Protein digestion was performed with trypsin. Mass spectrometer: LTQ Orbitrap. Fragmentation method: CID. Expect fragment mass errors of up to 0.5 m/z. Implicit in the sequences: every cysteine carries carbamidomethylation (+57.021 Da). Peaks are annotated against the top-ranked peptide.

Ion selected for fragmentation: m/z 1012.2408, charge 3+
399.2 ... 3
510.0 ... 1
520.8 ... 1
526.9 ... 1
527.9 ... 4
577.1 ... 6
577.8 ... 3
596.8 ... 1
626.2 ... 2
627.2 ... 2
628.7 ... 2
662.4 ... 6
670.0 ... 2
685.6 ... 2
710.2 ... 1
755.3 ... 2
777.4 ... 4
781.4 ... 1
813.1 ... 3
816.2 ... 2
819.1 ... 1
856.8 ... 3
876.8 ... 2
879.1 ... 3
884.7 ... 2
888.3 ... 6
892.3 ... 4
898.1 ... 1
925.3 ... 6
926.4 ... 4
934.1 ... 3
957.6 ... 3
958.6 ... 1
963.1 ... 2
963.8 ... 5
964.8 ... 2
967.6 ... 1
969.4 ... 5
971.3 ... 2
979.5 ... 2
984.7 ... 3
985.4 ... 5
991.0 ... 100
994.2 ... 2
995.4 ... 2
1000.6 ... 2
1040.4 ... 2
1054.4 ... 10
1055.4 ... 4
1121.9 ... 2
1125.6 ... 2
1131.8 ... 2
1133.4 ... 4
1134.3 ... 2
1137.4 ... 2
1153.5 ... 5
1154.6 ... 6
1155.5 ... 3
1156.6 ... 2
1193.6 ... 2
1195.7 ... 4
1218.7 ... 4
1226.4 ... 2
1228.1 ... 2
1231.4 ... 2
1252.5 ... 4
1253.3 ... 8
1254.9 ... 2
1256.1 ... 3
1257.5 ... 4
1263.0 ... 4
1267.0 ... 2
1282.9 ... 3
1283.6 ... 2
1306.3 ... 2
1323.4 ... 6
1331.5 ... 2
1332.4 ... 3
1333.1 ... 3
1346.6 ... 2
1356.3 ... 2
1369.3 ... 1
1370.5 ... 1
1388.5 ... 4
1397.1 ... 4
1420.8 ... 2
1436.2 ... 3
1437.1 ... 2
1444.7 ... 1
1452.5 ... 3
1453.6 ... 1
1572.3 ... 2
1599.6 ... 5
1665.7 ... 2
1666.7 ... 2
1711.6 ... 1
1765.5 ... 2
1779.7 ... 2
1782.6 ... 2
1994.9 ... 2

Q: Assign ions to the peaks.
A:
b5	626.2
b6	755.3
y16(2+)	892.3
b8	925.3
b8 iso1	926.4
y8	969.4
y18(2+)	991.0
y9	1040.4
b9	1054.4
b10	1153.5
b11	1252.5
b23(2+)	1263.0
b15	1665.7
b15 iso1	1666.7
b18	1994.9

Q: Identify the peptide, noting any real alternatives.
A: RIQEVEGIEVVAINDLTDAKM[+15.9949]LAHLLK
P(correct): 90%

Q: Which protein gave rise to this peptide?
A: Glyceraldehyde-3-phosphate dehydrogenase (C8U37_105161, A0A2T5IN64), residues 20 to 46.

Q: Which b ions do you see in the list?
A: b5, b6, b8, b9, b10, b11, b15, b18 and b23.